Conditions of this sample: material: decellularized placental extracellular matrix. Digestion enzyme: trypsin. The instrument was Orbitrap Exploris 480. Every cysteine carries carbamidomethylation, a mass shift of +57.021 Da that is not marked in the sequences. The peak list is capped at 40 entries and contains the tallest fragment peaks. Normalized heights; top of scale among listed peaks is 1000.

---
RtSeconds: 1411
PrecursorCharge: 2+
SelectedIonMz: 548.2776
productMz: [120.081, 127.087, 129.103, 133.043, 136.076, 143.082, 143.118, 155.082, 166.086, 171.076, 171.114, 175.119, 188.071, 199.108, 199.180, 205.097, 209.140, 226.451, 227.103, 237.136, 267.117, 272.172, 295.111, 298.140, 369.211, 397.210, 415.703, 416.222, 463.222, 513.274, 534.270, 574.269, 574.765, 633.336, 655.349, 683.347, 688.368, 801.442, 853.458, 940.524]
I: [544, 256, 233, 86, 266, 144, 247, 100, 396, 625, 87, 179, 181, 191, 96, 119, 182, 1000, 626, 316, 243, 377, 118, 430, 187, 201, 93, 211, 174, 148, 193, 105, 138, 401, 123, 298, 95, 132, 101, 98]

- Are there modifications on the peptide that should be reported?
  No, there is none to report.

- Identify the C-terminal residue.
  Phenylalanine, i.e. F.

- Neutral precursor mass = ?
  1094.541 Da; that is (m/z − 1.00728) times 2.

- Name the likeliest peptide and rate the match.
  * HVPEAVPEAF (0.98)

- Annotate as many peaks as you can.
  120.081	Imm-F
298.140	internal PEA
633.336	b6
166.086	y1
237.136	b2
397.210	internal VPEA
534.270	b5
209.140	a2
463.222	b4

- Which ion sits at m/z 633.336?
  The signal at m/z 633.336 is annotated b6: the first 6 residues (HVPEAV), charge 1+.

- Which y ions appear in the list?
  y1.